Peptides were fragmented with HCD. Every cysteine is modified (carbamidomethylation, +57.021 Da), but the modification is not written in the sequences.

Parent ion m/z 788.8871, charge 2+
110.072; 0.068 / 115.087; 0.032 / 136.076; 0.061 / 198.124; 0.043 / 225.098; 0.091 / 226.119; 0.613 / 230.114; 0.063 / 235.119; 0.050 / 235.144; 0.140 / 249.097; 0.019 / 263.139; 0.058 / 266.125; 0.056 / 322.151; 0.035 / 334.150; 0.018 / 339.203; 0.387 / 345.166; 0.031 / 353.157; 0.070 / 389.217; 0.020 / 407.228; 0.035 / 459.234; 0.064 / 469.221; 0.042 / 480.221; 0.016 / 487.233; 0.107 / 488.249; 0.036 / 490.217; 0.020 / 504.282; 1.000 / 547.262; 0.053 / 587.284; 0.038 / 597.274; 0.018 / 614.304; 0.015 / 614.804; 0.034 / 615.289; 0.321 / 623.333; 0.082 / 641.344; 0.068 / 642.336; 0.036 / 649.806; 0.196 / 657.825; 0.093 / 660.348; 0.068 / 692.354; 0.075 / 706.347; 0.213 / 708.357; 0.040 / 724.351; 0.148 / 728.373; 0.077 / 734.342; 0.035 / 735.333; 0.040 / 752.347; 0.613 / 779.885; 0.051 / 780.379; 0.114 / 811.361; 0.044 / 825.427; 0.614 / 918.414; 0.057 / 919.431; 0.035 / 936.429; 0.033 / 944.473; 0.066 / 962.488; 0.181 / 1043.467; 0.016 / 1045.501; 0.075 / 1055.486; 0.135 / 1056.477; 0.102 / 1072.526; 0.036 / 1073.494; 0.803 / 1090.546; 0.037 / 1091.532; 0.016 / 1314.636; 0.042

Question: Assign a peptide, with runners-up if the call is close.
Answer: YVSHQHPSHPQLF
Estimated confidence: 99%
Other candidates: none

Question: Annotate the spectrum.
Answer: imm. H (110.07), imm. Y (136.08), internal PQ-CO (198.12), internal SH (225.10), internal PQ (226.12), internal HP (235.12), a2 (235.14), b2 (263.14), internal HQ (266.13), internal HPS (322.15), internal PQL (339.20), internal SHQ (353.16), y3-H2O (389.22), y3 (407.23), a4 (459.23), b4-H2O (469.22), b4 (487.23), internal SHQH (490.22), y4 (504.28), internal PSHPQ (547.26), b5-H2O (597.27), y10++ (614.30), b5 (615.29), y5 (641.34), b11++ (649.81), y11++ (657.83), internal PSHPQL (660.35), b12++ (706.35), a6 (724.35), y6 (728.37), b6-H2O (734.34), b6 (752.35), p-H2O++ (779.89), p-NH3++ (780.38), y7 (825.43), b8-H2O (918.41), b8 (936.43), y8-H2O (944.47), y8 (962.49), a9 (1045.50), b9-H2O (1055.49), b9-NH3 (1056.48), y9-H2O (1072.53), b9 (1073.49), y9 (1090.55), y11 (1314.64)